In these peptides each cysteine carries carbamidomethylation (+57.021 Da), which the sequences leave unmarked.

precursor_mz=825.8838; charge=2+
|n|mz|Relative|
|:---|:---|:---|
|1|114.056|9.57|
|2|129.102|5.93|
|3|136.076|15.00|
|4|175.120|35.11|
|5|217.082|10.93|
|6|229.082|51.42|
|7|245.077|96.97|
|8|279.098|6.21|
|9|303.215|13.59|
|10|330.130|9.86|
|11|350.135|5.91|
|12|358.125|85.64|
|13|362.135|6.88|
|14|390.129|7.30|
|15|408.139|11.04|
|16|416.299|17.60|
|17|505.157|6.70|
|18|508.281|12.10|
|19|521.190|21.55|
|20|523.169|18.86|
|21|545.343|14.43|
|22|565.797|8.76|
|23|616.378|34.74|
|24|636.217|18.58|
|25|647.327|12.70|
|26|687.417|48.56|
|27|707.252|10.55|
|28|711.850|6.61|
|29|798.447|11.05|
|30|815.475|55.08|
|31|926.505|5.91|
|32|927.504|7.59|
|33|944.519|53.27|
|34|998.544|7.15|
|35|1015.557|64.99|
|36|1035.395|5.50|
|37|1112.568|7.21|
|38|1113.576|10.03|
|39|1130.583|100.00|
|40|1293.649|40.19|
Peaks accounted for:
| m/z | ion |
|---|---|
| 175.120 | y1 |
| 303.215 | y2 |
| 416.299 | y3 |
| 545.343 | y4 |
| 616.378 | y5 |
| 687.417 | y6 |
| 815.475 | y7 |
| 944.519 | y8 |
| 1015.557 | y9 |
| 508.281 | y9++ |
| 1130.583 | y10 |
| 565.797 | y10++ |
| 1293.649 | y11 |
| 647.327 | y11++ |
| 711.850 | y12++ |
| 114.056 | b1 |
| 229.082 | b2 |
| 358.125 | b3 |
| 521.190 | b4 |
| 636.217 | b5 |
| 707.252 | b6 |
| 1035.395 | b9 |
| 798.447 | y7-NH3 |
| 926.505 | y8-H2O |
| 1112.568 | y10-H2O |
| 330.130 | a3 |
| 217.082 | int. DE-CO |
| 245.077 | int. DE |
| 279.098 | int. YD |
| 350.135 | int. YDA |
| 390.129 | int. DEY-H2O |
| 408.139 | int. DEY |
| 523.169 | int. DEYD |
| 136.076 | Imm-Y |
Peptide: (ac)-ADEYDAEQAAELKR
Match confidence: high
Mass error: -0.1 ppm
Measured neutral mass: 1649.753 Da

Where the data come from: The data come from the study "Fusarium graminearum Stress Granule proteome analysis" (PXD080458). Species: Fusarium graminearum. Sample conditions: extract: stress granule-enriched fraction. Proteolysis: trypsin. Acquired on Q Exactive.